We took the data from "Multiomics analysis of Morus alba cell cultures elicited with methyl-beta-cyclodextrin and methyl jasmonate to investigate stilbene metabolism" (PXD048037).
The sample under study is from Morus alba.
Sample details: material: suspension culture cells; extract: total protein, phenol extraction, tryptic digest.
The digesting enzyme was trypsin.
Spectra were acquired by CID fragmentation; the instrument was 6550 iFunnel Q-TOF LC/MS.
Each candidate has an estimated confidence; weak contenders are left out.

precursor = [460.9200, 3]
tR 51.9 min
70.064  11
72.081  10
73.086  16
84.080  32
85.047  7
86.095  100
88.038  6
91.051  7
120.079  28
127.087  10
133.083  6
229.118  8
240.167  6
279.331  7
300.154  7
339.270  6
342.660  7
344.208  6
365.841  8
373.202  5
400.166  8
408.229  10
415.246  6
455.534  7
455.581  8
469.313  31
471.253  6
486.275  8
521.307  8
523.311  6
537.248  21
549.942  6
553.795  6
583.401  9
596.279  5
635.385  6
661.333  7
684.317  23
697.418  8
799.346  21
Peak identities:
537.25: y5
684.32: y6
342.66: y6++
799.35: y7
469.31: b5
697.42: b7
229.12: int(ID)
300.15: int(AID)
72.08: imm(V)
84.08: imm(K-NH3)
86.10: imm(L/I)
88.04: imm(D)
120.08: imm(F)
Interpretation: KIGVAIDFSESSK
Confidence in the match: probable, 90%
Mods: none; Elemental formula: C61H101N15O21; Theoretical neutral mass: 1379.7296 Da; Precursor error: +6.2 ppm; Explained intensity: 60%; Bonds covered: 4 of 12; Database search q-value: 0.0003; From protein: UspA domain-containing protein (L484_023651, W9RS34); Residues: 6-18; Measured neutral mass: 1379.738 Da